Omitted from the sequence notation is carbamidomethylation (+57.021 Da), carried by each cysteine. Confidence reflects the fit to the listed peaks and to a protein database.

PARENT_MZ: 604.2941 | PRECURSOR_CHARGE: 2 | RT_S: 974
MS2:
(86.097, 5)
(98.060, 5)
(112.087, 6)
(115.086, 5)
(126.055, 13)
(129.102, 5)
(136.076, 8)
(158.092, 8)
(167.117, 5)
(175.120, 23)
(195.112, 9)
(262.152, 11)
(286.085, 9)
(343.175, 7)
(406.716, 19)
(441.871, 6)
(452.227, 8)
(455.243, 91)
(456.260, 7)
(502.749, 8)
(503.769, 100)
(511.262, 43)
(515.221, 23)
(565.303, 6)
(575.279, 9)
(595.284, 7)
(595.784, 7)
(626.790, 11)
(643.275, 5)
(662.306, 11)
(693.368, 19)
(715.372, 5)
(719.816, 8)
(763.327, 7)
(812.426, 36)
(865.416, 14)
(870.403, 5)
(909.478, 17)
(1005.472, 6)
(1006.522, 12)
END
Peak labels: imm L/I at 86.097, imm R-NH3 at 112.087, imm Y at 136.076, y1-NH3 at 158.092, y1 at 175.120, b3 at 343.175, y4 at 452.227, y9-NH3++ at 502.749, y9++ at 511.262, b5 at 515.221, y5 at 565.303, prec-H2O++ at 595.284, prec-NH3++ at 595.784, b6 at 643.275, y6 at 693.368, y8 at 865.416, b9 at 870.403
Possible sequences:
#1 ADRGDQLGGYR (prob. 99%)
Mass error: -0.4 ppm | Intensity explained: 33% | Cleavages seen: 7 of 10 | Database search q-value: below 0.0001 | Measured neutral mass: 1206.574 Da
Likely also present: TTPPPGTTPPSR (2+), giving y2 at 262.152, y4 at 456.260, y7 at 715.372, y8 at 812.426, y9 at 909.478

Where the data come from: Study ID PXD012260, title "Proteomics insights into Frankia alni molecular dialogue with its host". Biological source: Frankia alni ACN14a. Sample details: strain: ACN14a. The digest was prepared with trypsin. What were the spectra measured on? Q Exactive.